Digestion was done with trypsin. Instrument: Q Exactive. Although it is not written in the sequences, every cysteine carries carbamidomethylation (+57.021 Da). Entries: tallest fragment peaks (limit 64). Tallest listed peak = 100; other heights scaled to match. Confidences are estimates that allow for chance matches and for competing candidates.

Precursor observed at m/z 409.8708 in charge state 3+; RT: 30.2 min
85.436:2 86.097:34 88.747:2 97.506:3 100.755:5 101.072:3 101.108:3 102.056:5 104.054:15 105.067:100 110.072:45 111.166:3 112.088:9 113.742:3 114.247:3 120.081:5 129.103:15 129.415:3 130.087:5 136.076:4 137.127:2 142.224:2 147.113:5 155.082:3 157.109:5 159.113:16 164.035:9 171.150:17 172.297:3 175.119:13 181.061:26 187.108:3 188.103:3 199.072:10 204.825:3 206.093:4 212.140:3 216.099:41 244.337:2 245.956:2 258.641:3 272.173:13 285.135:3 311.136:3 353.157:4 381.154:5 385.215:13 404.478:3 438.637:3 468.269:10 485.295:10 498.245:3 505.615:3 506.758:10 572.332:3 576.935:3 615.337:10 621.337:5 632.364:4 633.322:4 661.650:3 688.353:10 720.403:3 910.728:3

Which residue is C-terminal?
Arginine (R)

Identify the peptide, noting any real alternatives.
  SQAGDHFGRPR (0.99)

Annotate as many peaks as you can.
| m/z | ion |
|---|---|
| 175.119 | y1 +R |
| 272.173 | y2 +P |
| 485.295 | y4 +GR |
| 632.364 | y5 +F |
| 385.215 | y6++ +H |
| 506.758 | y9++ +AGD |
| 216.099 | b2 +SQ |
| 157.109 | y1-H2O |
| 468.269 | y4-NH3 |
| 615.337 | y5-NH3 |
| 498.245 | y9-NH3++ |
| 199.072 | b2-NH3 |
| 188.103 | a2 |
| 381.154 | AGDH internal |
| 101.072 | imm(Q) |
| 110.072 | imm(H) |
| 112.088 | imm(R-NH3) |
| 120.081 | imm(F) |

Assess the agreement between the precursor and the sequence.
The error is +0.1 ppm, given a calculated m/z of 409.8708.

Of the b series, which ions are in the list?
b2.

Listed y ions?
y1, y2, y4, y5, y6 and y9.

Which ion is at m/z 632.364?
It is y5 at m/z 632.364: the last 5 residues (FGRPR), charge 1+.